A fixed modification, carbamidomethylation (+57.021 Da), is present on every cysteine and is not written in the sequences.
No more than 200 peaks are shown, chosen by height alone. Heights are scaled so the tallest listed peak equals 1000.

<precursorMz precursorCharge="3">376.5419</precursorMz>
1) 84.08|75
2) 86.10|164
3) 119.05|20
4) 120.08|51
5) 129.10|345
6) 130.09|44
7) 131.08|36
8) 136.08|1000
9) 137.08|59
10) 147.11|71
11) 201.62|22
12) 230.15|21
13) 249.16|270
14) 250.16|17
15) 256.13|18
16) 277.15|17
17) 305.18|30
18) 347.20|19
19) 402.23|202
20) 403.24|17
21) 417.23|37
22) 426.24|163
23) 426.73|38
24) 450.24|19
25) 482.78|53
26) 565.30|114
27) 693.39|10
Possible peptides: {"YLGTKYPGTK": "99%"}
Chemical formula: C53H82N12O15 | Monoisotopic mass: 1126.6023 Da | Intensity explained: 96% | Bonds covered: 7 of 9 | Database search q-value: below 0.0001 | Protein match: 2-oxoglutarate dehydrogenase E1 component (sucA, Q88FA9) | Residues: 222-231 | Residues whose order the peaks leave open: G3-T4, G8-T9
Labelled peaks:
84.08 → Imm-K-NH3
86.10 → Imm-L/I
129.10 → y1-H2O+
130.09 → y1-NH3+
136.08 → Imm-Y
137.08 → Imm-Y M+1
147.11 → y1+
201.62 → y4++
230.15 → y2-H2O+
249.16 → a2+
250.16 → a2+ M+1
256.13 → int(PGT)
277.15 → b2+
305.18 → y3+
347.20 → y6++
402.23 → y4+
403.24 → y4+ M+1
417.23 → y8-H2O++
426.24 → y8++
426.73 → y8++ M+1
450.24 → int(GTKY)
482.78 → y9++
565.30 → y5+
693.39 → y6+

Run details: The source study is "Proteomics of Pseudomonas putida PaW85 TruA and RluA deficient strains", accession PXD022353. This sample is of Pseudomonas putida KT2440 origin. Sample details: strain: PaW85 (KT2440 isogenic); material: whole cells; genotype: rluA deletion; medium: M9 glucose + casamino acids; time: mid-log phase. Enzyme used for proteolysis: trypsin. Acquisition was done on LTQ Orbitrap XL.